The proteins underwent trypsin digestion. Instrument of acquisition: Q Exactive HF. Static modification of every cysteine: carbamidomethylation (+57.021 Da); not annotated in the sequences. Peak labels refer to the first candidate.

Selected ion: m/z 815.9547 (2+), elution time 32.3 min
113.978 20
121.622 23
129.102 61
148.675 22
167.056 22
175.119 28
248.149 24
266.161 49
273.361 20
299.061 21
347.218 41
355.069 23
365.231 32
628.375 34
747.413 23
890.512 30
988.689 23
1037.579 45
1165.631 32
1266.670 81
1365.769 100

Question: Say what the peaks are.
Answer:
175.119 → y1
248.149 → b2-H2O
266.161 → b2
347.218 → b3-H2O
365.231 → b3
628.375 → y6
747.413 → y13^2
890.512 → y8
1037.579 → y9
1165.631 → y10
1266.670 → y11
1365.769 → y12

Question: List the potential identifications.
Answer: HKVTQFYVAPTALR
Confidence: 0.99
Other possibilities: none close

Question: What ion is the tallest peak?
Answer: The peak at m/z 1365.769 is y12: the last 12 residues (VTQFYVAPTALR), charge 1+.

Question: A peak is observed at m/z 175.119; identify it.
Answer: m/z: 175.119 | Ion: y1 | Description: the last residue (R), charge 1+